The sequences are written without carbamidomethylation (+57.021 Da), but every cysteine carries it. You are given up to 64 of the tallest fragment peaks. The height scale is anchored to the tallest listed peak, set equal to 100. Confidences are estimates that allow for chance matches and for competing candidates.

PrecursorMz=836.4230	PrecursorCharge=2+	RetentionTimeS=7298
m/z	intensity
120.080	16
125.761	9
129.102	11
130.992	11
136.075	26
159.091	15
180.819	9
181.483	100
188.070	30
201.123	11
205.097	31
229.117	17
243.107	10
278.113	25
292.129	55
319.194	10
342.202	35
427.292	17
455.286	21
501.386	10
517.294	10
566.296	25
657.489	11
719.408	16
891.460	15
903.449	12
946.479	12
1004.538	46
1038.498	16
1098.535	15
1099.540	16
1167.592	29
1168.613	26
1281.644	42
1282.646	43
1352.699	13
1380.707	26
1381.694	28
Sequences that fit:
* LDSLHPDLIYNVSW 99%
Modified residues: none
Molecular formula: C78H114N18O23
Calculated monoisotopic mass: 1670.8304 Da
Error: +0.6 ppm
Cleavages seen: 8 of 13
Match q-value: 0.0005
From protein: Coronin-1B (CORO1B, Q9BR76)
Protein positions: 171-184
Protein's organism: Homo sapiens
Precursor neutral mass: 1670.831 Da
Peptide ends: one end was not made by the enzyme
Ion assignments: 136.075: imm. Y, 159.091: imm. W, 201.123: a2, 205.097: y1, 229.117: b2, 292.129: y2, 342.202: internal DLI, 566.296: b5, 891.460: b8, 1004.538: b9, 1167.592: b10, 1281.644: b11, 1282.646: b11+i, 1380.707: b12

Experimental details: Sampled organism(s): Homo sapiens. Experimental condition: strain: HEK293T; material: cells; genotype: overexpression of FLAG-tagged LARS; extract: anti-FLAG affinity purification, in-gel digest of LARS band. Digestion enzyme: trypsin. Acquisition instrument: Orbitrap Eclipse.